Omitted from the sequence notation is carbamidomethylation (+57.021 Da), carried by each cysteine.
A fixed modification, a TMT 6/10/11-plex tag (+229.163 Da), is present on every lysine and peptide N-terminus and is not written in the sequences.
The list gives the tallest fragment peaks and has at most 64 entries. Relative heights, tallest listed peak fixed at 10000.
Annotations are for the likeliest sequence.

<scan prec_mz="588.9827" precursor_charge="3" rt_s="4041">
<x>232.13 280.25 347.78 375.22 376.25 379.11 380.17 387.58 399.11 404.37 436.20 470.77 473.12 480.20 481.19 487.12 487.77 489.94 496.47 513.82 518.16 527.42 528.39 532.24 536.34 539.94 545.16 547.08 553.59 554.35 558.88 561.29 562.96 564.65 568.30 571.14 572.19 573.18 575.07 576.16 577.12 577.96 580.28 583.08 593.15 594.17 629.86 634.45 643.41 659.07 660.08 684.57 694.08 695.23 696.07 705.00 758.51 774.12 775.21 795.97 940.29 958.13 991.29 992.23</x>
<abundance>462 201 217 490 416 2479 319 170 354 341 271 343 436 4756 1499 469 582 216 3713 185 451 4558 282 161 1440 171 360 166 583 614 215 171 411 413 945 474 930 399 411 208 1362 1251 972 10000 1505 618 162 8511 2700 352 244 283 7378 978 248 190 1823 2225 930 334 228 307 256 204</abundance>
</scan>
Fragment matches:
m/z 232.13: y(2)
m/z 379.11: y(3)
m/z 380.17: y(3) isotope
m/z 404.37: y(7)++
m/z 473.12: b(2)
m/z 480.20: y(4)
m/z 481.19: y(4) isotope
m/z 496.47: y(9)++
m/z 527.42: b(8)-H2O++
m/z 536.34: b(8)++
m/z 553.59: y(10)++
m/z 572.19: b(3)
m/z 573.18: b(3) isotope
m/z 583.08: precursor-H2O+++
m/z 593.15: y(5)
m/z 594.17: y(5) isotope
m/z 634.45: b(10)-H2O++
m/z 643.41: b(10)++
m/z 659.07: b(4)
m/z 694.08: y(6) or b(11)++
m/z 758.51: b(12)-H2O++
m/z 774.12: b(5)
m/z 775.21: b(5) isotope
m/z 795.97: b(13)++
m/z 940.29: b(7)-H2O
m/z 991.29: y(9)
m/z 992.23: y(9) isotope
Best match: ENVSDPSLTITFGR
Posterior probability: 99%
Other contenders: none found
Calculated mass: 1763.9257 Da
Cleavages seen: 11 of 13
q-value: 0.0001
Protein match: Lysosome-associated membrane glycoprotein 1 (Lamp1, P11438)
Residues: 77-90
Species: Mus musculus
Neutral mass: 1763.926 Da
Order taken from the database: E1-N2, P6-S7

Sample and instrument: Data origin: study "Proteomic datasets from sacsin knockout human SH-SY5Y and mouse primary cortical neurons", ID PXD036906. Sample species: Mus musculus. Peptides were produced with trypsin as the protease. MS/MS fragmentation: CID. The fragment scans are low resolution (about ±0.5 m/z).